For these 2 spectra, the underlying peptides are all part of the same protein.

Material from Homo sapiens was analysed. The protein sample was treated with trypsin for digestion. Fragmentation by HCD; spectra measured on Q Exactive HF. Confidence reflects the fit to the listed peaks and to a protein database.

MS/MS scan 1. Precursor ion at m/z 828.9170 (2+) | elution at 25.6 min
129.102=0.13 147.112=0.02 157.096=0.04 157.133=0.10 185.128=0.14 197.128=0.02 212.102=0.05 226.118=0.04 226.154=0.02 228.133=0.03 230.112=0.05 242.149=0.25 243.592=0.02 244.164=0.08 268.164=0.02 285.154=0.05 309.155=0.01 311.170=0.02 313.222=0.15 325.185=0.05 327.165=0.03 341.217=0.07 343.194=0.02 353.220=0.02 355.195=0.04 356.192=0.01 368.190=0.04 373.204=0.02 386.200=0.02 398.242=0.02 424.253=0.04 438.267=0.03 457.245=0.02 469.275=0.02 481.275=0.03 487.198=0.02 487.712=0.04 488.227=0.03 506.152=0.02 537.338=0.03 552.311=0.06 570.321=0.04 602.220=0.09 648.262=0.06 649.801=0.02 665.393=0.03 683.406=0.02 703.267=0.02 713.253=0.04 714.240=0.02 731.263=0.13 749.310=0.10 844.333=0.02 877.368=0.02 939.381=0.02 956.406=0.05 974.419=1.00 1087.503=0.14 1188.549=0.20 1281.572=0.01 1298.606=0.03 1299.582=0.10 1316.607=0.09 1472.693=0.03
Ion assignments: 147.11 is y1+, 244.16 is y2+, 373.20 is y3+, 488.23 is y4+, 648.26 is y5+, 749.31 is y6+, 877.37 is y7+, 974.42 is y8+, 487.71 is y8++, 1087.50 is y9+, 1188.55 is y10+, 1316.61 is y11+, 1472.69 is y13+, 185.13 is b2+, 242.15 is b3+, 341.22 is b4+, 469.28 is b5+, 570.32 is b6+, 683.41 is b7+, 129.10 is y1-H2O+, 226.15 is y2-H2O+, 355.20 is y3-H2O+, 956.41 is y8-H2O+, 1298.61 is y11-H2O+, 1299.58 is y11-NH3+, 649.80 is y11-H2O++, 552.31 is b6-H2O+, 665.39 is b7-H2O+, 157.13 is a2+, 313.22 is a4+, 157.10 is internal GV, 212.10 is internal QT-H2O, 226.12 is internal PQ, 228.13 is internal VQ, 230.11 is internal QT, 285.15 is internal GVQ, 309.16 is internal PQT-H2O, 325.19 is internal QTL-H2O, 327.17 is internal PQT, 343.19 is internal QTL, 386.20 is internal GVQT, 487.20 is internal PQTC[Carbamidomethyl], 506.15 is internal TC[Carbamidomethyl]DE, 602.22 is internal PQTC[Carbamidomethyl]D, 731.26 is internal PQTC[Carbamidomethyl]DE
Putative IDs:
1) ALGVQTLPQTC[Carbamidomethyl]DEPK - high

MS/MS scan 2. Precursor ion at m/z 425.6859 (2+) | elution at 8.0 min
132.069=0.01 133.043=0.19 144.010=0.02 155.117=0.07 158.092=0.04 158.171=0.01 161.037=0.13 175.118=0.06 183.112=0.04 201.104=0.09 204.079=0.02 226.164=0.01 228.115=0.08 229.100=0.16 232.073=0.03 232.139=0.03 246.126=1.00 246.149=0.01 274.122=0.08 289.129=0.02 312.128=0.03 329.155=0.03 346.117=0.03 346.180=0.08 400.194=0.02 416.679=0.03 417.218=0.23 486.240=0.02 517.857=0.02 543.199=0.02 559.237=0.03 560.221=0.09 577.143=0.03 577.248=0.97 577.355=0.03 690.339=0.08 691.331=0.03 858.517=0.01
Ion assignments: 175.12 is y1+, 232.14 is y2+, 346.18 is y3+, 417.22 is y4+, 577.25 is y5+, 289.13 is y5++, 690.34 is y6+, 274.12 is b2+, 158.09 is y1-NH3+, 329.16 is y3-NH3+, 400.19 is y4-NH3+, 560.22 is y5-NH3+, 133.04 is a1+, 246.13 is a2+, 416.68 is p-H2O++, 204.08 is internal C[Carbamidomethyl]A-CO, 232.07 is internal C[Carbamidomethyl]A, 346.12 is internal C[Carbamidomethyl]AN
Putative IDs:
1) C[Carbamidomethyl]IC[Carbamidomethyl]ANGR - high

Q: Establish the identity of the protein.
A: Alpha-2-macroglobulin (A2M, P01023).

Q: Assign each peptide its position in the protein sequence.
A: CICANGR (847-853), ALGVQTLPQTCDEPK (1342-1356).

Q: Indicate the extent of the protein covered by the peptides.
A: They cover 22 of 1474 residues (1%).